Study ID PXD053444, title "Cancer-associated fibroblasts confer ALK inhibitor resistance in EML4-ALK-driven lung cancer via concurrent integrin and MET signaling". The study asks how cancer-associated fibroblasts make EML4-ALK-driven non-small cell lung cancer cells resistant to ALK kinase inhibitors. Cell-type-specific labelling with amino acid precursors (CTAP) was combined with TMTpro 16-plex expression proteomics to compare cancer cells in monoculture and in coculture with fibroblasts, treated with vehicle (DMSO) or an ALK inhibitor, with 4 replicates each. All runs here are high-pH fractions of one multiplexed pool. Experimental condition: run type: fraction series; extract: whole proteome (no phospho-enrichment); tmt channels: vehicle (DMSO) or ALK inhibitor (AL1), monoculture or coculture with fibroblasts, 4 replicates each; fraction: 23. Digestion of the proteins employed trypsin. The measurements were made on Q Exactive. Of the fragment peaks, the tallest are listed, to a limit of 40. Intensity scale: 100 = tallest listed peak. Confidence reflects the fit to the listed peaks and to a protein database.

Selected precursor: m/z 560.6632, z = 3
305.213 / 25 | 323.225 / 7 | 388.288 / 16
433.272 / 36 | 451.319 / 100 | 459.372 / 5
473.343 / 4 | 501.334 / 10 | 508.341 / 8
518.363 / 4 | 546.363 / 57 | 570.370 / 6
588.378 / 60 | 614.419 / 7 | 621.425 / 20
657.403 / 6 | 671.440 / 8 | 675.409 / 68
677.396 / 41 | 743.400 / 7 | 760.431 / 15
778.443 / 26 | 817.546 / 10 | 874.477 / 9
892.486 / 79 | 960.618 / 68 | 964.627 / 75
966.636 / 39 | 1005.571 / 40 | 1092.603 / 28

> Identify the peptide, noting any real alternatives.
(tmtpro)-QLMTNLSHK(tmtpro) (almost certain)

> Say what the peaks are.
intact tag 305.213 | b1 433.272 | y1 451.319 | a2 518.363 | y2-H2O 570.370 | y2 588.378 | y3-H2O 657.403 | y3 675.409 | b3 677.396 | b4-H2O 760.431 | b4 778.443 | b5-H2O 874.477 | b5 892.486 | b6 1005.571 | b7 1092.603

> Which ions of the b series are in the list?
b1, b3, b4, b5, b6 and b7.

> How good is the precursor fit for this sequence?
A theoretical m/z of 560.6635 puts the error at -0.5 ppm.

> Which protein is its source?
RILP-like protein 1 (RILPL1, Q5EBL4), residues 132 to 140.

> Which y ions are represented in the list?
y1, y2 and y3.